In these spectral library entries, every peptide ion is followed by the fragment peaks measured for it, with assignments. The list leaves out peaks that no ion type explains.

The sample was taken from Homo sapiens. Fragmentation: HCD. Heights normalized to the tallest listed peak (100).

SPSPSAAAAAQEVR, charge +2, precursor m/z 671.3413
101.071 13 imm. Q
102.055 9 imm. E
157.097 73 a2
159.076 9 int. SA
167.081 10 b2-18
175.119 27 y1
185.092 100 b2
238.118 13 int. PSA-18
254.113 24 b3-18
256.129 13 int. PSA
272.123 39 b3
274.186 21 y2
327.165 16 int. PSAA
398.201 7 int. PSAAA
531.288 11 y4
535.782 56 y11^2
570.292 15 y12-18^2
579.299 10 y12^2
602.324 28 y5
627.826 8 y13^2
662.334 7 precursor-18^2
673.361 46 y6
744.398 52 y7
815.435 53 y8
886.472 32 y9
973.504 29 y10
1070.557 63 y11
1157.589 33 y12
Confidence: 99%

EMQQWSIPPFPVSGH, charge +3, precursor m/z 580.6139
110.072 14 imm. H
120.081 14 imm. F
156.077 19 y1
217.134 14 int. PF-28
245.128 10 int. PF
248.630 8 y5^2
257.124 8 int. QQ
260.107 5 int. MQ
300.129 16 y3
342.181 12 int. PPF
370.691 9 y7^2
371.141 13 b3-18
388.165 8 int. MQQ
419.217 100 y8^2
496.252 51 y5
499.197 10 b4-18
517.206 7 b4
643.321 10 y6
740.373 28 y7
772.313 7 b6-18
837.427 45 y8
Confidence: 99%

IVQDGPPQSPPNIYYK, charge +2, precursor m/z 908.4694
147.113 11 y1
185.165 14 a2
213.160 10 b2
244.094 8 int. QD
310.177 19 y2
473.240 14 y3
652.338 55 y11^2
797.419 13 y6
894.475 100 y7
981.502 16 y8
1206.609 18 y10
1303.667 17 y11
Confidence: 99%